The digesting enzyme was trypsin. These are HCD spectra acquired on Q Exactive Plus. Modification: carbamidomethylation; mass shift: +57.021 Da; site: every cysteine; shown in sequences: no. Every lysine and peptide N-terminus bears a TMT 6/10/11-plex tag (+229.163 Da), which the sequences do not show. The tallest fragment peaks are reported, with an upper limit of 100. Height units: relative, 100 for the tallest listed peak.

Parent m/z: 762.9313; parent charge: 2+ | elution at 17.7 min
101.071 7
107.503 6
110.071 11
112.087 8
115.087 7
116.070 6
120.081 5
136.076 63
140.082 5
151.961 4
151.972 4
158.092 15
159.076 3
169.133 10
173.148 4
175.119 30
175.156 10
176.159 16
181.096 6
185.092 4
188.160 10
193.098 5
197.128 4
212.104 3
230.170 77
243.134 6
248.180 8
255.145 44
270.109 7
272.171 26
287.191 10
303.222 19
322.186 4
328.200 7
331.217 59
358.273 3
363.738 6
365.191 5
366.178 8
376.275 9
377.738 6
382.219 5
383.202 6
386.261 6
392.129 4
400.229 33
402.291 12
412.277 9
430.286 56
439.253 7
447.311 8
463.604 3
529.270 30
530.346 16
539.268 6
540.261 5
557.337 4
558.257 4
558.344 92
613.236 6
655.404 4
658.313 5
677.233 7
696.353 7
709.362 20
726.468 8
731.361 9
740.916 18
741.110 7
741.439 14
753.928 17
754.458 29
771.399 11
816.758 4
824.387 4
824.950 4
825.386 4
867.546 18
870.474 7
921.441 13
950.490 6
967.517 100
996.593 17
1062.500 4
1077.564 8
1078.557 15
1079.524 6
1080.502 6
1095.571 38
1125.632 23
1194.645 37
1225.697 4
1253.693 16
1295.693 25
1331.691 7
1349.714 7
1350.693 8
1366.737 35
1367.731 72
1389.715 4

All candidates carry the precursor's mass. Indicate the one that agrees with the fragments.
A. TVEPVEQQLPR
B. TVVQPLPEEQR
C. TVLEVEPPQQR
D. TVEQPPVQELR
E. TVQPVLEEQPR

E, namely TVQPVLEEQPR.

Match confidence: secure
Peaks accounted for: 175.119 [y1+], 272.171 [y2+], 400.229 [y3+], 529.270 [y4+], 658.313 [y5+], 771.399 [y6+], 870.474 [y7+], 967.517 [y8+], 1095.571 [y9+], 1194.645 [y10+], 331.217 [b1+], 430.286 [b2+], 558.344 [b3+], 754.458 [b5+], 867.546 [b6+], 996.593 [b7+], 1125.632 [b8+], 1253.693 [b9+], 158.092 [y1-NH3+], 255.145 [y2-NH3+], 382.219 [y3-H2O+], 383.202 [y3-NH3+], 950.490 [y8-NH3+], 1077.564 [y9-H2O+], 1078.557 [y9-NH3+], 412.277 [b2-H2O+], 303.222 [a1+], 402.291 [a2+], 530.346 [a3+], 726.468 [a5+], 1225.697 [a9+], 753.928 [prec-H2O++], 169.133 [int(PV-CO)], 197.128 [int(PV)], 243.134 [int(LE)], 439.253 [int(PVLE)], 696.353 [int(PVLEEQ)], 101.071 [Imm-Q], 112.087 [Imm-R-NH3], 230.170 [whole tag]